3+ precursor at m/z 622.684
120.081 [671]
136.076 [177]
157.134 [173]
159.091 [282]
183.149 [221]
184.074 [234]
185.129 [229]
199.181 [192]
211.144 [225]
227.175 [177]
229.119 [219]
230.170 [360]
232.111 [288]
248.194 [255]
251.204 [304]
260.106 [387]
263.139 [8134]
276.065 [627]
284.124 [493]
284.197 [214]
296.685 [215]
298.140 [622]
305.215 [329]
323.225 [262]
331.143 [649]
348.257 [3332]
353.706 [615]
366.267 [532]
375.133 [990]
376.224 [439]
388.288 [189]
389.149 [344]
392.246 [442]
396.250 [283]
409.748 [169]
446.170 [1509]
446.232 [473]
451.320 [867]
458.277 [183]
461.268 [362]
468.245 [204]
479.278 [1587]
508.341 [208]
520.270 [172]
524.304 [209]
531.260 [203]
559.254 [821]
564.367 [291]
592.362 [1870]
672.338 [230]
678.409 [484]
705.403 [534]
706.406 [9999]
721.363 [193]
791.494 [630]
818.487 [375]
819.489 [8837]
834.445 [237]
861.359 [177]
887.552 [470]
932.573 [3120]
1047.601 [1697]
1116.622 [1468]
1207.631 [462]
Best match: [TMTpro]-SSLNIIDC[Carbamidomethyl]VAILPF, confident, 99%
Modifications: a TMTpro tag on the N-terminus and carbamidomethylation on C8
Chemical formula: C79[13C]7H141N17[15N]2O24S
Calculated monoisotopic mass: 1865.0293 Da
Share of listed intensity explained: 75%
Cleavages seen: 10 of 13
Species: Rattus norvegicus
Stretches of unproven order: V9-I11, P13-F14
Ion assignments: y2 +PF 263.139, y3 +L 376.224, b1 +[TMTpro]-S 392.246, b2 +S 479.278, b3 +L 592.362, b4 +N 706.406, b5 +I 819.489, b6 +I 932.573, b7 +D 1047.601, b8 +C[Carbamidomethyl] 1207.631, b2-H2O 461.268, a3 564.367, a4 678.409, a5 791.494, internal-AI-CO 157.134, internal-LP-CO 183.149, internal-AI 185.129, internal-II-CO 199.181, internal-LP 211.144, internal-II 227.175, internal-ID 229.119, internal-C[Carbamidomethyl]V-CO 232.111, internal-C[Carbamidomethyl]V 260.106, internal-DC[Carbamidomethyl] 276.065, internal-VAI 284.197, internal-C[Carbamidomethyl]VA 331.143, internal-DC[Carbamidomethyl]V 375.133, internal-IDC[Carbamidomethyl] 389.149, internal-DC[Carbamidomethyl]VA 446.170, imm. F 120.081, intact tag 305.215

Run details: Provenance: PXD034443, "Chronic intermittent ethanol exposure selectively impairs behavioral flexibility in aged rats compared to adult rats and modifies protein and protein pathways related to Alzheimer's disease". Sample: Rattus norvegicus. The peptides result from digestion with trypsin. MS/MS acquired on Q Exactive HF.